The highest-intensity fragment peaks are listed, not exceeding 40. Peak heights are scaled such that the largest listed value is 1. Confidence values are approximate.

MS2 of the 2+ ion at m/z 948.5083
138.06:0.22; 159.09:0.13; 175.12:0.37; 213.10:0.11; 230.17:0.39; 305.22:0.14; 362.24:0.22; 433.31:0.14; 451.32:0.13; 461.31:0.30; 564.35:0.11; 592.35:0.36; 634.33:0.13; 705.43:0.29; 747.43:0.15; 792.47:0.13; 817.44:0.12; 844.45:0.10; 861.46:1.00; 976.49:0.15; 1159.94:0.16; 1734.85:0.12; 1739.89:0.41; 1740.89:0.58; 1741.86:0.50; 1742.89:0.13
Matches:
* (tmtpro)-GVMLSQDNITWTAR [very high, 99%]
Mods: a TMTpro tag on the N-terminus; Calculated monoisotopic mass: 1894.9896 Da; Share of listed intensity explained: 53%; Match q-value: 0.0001; Protein: Long-chain-fatty-acid--CoA ligase ACSBG1 (Acsbg1, Q99PU5); Position in protein: 288-301; Species: Mus musculus; Neutral mass: 1895.002 Da
Interpreted peaks:
- 159.09: immonium W
- 175.12: y1
- 305.22: whole tag
- 362.24: b1
- 433.31: a2
- 461.31: b2
- 564.35: a3
- 592.35: b3
- 634.33: y5
- 705.43: b4
- 792.47: b5
- 861.46: y7
- 976.49: y8

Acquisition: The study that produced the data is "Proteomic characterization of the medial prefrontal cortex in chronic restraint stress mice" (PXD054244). This one is from Mus musculus. Sample conditions: material: medial prefrontal cortex. The proteins underwent trypsin digestion. The instrument in this experiment was Orbitrap Fusion Lumos.